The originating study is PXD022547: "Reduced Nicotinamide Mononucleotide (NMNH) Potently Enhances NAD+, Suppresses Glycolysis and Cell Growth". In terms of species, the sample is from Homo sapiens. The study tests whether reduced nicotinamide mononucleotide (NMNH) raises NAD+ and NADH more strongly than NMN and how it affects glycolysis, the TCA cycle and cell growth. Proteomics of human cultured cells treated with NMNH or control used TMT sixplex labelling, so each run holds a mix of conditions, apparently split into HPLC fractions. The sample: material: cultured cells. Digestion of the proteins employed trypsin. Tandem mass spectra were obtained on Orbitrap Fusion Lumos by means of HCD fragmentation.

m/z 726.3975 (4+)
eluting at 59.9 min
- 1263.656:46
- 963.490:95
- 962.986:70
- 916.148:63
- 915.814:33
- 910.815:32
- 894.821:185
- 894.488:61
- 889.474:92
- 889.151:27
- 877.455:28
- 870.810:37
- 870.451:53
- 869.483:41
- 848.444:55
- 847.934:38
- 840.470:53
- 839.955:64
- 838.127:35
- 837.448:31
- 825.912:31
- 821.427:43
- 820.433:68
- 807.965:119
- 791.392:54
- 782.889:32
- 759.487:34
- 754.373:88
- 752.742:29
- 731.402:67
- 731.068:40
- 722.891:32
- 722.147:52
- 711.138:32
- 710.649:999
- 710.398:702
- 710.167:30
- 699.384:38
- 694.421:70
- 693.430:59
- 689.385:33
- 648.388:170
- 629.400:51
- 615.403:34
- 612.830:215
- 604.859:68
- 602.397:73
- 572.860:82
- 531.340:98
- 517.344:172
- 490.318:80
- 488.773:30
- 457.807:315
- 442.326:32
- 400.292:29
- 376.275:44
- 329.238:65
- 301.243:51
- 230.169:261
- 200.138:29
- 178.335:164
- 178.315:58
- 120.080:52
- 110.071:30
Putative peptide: (tmt)-VIK(tmt)DFM(ox)IQGGDFTRGDGTGGK(tmt)
Assignment confidence: near certain
Mods: a TMT 6/10/11-plex tag on the N-terminus, a TMT 6/10/11-plex tag on K3, oxidation on M6 and a TMT 6/10/11-plex tag on K21 | Calculated mass: 2901.5627 Da | Precursor mass error: -0.6 ppm | Bond coverage: 13 of 20 | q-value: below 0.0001 | Organism: Homo sapiens | Neutral mass: 2901.561 Da | Order taken from the database: Q8-D11, F12-T13, G15-D16, G17-T18
What each peak is:
p-CH4SO^4 M+1: 710.649
p-CH4SO^4: 710.398
b4^2: 457.807
intact tag: 230.169
y10^2: 612.830
y5: 648.388
b5^2: 531.340
y3: 490.318
y7: 820.433
b6^2: 604.859
b1: 329.238
y15^2 M+1: 848.444
y14^2: 791.392
imm. F: 120.080
p-NH3^4: 722.147
a1: 301.243
y1: 376.275
y15^2: 847.934
b2: 442.326
y8^2: 488.773
b3^2: 400.292